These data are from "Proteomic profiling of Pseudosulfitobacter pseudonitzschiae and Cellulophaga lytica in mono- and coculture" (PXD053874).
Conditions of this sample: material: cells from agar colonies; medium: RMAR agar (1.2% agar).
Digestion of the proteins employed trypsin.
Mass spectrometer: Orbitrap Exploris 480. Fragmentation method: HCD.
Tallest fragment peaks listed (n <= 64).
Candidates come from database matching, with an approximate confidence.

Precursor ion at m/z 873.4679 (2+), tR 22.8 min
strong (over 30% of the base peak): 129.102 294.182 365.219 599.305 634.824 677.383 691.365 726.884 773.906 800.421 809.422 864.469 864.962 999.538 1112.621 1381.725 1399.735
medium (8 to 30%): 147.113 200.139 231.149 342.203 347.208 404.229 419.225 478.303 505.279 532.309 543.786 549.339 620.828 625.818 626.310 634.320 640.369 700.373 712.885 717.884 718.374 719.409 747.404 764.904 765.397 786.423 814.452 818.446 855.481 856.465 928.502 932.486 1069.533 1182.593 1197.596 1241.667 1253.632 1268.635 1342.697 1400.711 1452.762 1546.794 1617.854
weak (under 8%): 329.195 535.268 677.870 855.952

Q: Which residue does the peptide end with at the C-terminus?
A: Lysine, K.

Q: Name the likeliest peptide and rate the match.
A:
1) KAFGTEIANHQAIAFK | 90%

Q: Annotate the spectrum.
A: 634.824 b12²⁺; 726.884 b14²⁺; 864.962 parent-NH3²⁺; 365.219 y3; 773.906 y14²⁺; 999.538 y9; 691.365 b13²⁺; 864.469 parent-H2O²⁺; 800.421 b15²⁺; 294.182 y2; 129.102 y1-H2O; 809.422 y15²⁺; 1381.725 b13; 1112.621 y10; 599.305 b11²⁺; 1399.735 y13; 549.339 y5; 1069.533 b10; 928.502 y8; 747.404 b7; 1241.667 y11; 478.303 y4; 634.320 b6; 1268.635 b12; 147.113 y1; 1197.596 b11; 814.452 y7; 1452.762 b14; 347.208 b3; 718.374 b14-NH3²⁺; 700.373 y13²⁺; 626.310 b12-NH3²⁺; 818.446 b8; 932.486 b9; 532.309 y5-NH3; 1546.794 y14; 765.397 y14-NH3²⁺; 200.139 b2; 505.279 b5; 1617.854 y15; 719.409 a7; 404.229 b4; 764.904 y14-H2O²⁺; 717.884 b14-H2O²⁺; 625.818 b12-H2O²⁺; 329.195 b3-H2O

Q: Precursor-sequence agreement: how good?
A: Taking 873.4703 as the calculated m/z, the error equals -2.8 ppm.

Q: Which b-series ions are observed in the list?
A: b2, b3, b4, b5, b6, b7, b8, b9, b10, b11, b12, b13, b14 and b15.